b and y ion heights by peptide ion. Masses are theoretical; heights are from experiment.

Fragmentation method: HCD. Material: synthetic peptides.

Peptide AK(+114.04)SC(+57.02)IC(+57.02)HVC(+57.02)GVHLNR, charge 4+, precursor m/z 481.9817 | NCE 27
(175.119 : 2) (y1),
(270.156 : 9) (y4^2),
(289.162 : 4) (y2),
(314.182 : 5) (b2),
(348.201 : 2) (y6^2),
(364.522 : 3) (y9^3),
(402.246 : 14) (y3),
(417.866 : 3) (y10^3),
(428.216 : 7) (y7^2),
(455.561 : 3) (y11^3),
(477.751 : 12) (y8^2),
(486.213 : 1) (b7^2),
(508.560 : 2) (b12^3),
(508.904 : 12) (y12^3),
(537.915 : 100) (y13^3),
(539.305 : 11) (y4),
(546.280 : 18) (y9^2),
(561.245 : 3) (b4),
(615.762 : 1) (b9^2),
(618.628 : 6) (y14^3),
(626.295 : 20) (y10^2),
(644.273 : 3) (b10^2),
(674.329 : 4) (b5),
(682.837 : 15) (y11^2),
(693.807 : 3) (b11^2),
(695.395 : 4) (y6),
(762.853 : 4) (y12^2),
(806.369 : 10) (y13^2),
(855.425 : 6) (y7),
(954.494 : 2) (y8)

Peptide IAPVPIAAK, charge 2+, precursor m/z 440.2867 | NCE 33
(147.113 : 4) (y1),
(185.128 : 13) (b2),
(218.150 : 4) (y2),
(250.166 : 9) (y5^2),
(282.181 : 17) (b3),
(289.187 : 17) (y3),
(348.226 : 12) (y7^2),
(402.271 : 3) (y4),
(478.302 : 4) (b5),
(499.324 : 100) (y5),
(598.392 : 6) (y6),
(695.445 : 18) (y7),
(766.482 : 3) (y8)

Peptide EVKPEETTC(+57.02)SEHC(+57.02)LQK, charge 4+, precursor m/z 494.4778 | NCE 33
(138.089 : 2) (y2^2),
(147.113 : 32) (y1),
(275.171 : 11) (y2),
(343.176 : 13) (y5^2),
(354.488 : 3) (y8^3),
(388.171 : 7) (y9^3),
(388.255 : 8) (y3),
(407.697 : 4) (y6^2),
(451.213 : 27) (y7^2),
(531.229 : 100) (y8^2),
(540.233 : 8) (y13^3),
(548.286 : 31) (y4),
(581.753 : 78) (y9^2),
(582.931 : 13) (y14^3),
(610.266 : 4) (b15^3),
(632.276 : 47) (y10^2),
(685.345 : 23) (y5),
(696.798 : 8) (y11^2),
(712.351 : 2) (b6),
(761.319 : 2) (y12^2),
(809.845 : 11) (y13^2),
(814.388 : 9) (y6),
(901.420 : 27) (y7),
(1061.450 : 10) (y8)

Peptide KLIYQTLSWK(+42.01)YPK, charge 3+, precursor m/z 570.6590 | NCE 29
(147.113 : 5) (y1),
(242.186 : 3) (b2),
(244.166 : 24) (y2),
(323.700 : 6) (b5^2),
(355.270 : 12) (b3),
(374.224 : 5) (b6^2),
(382.211 : 7) (y5^2),
(407.229 : 23) (y3),
(425.727 : 7) (y6^2),
(474.282 : 3) (b8^2),
(482.269 : 2) (y7^2),
(518.334 : 13) (b4),
(577.334 : 31) (y4),
(646.392 : 15) (b5),
(747.440 : 42) (b6),
(763.414 : 30) (y5),
(850.446 : 100) (y6),
(860.524 : 6) (b7),
(947.556 : 4) (b8),
(963.530 : 11) (y7),
(1064.578 : 6) (y8)

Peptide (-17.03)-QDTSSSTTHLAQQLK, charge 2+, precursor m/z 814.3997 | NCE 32
(147.113 : 100) (y1),
(227.066 : 11) (b2),
(260.197 : 60) (y2),
(328.114 : 60) (b3),
(388.255 : 21) (y3),
(415.146 : 43) (b4),
(419.251 : 11) (y7^2),
(502.178 : 16) (b5),
(516.314 : 26) (y4),
(563.814 : 22) (y10^2),
(587.351 : 84) (y5),
(607.330 : 29) (y11^2),
(650.846 : 20) (y12^2),
(700.435 : 55) (y6),
(837.494 : 56) (y7),
(928.364 : 44) (b9),
(938.542 : 48) (y8),
(1039.589 : 28) (y9),
(1041.448 : 38) (b10),
(1112.485 : 41) (b11),
(1126.621 : 27) (y10),
(1213.654 : 13) (y11),
(1240.544 : 42) (b12),
(1368.603 : 36) (b13),
(1481.687 : 13) (b14)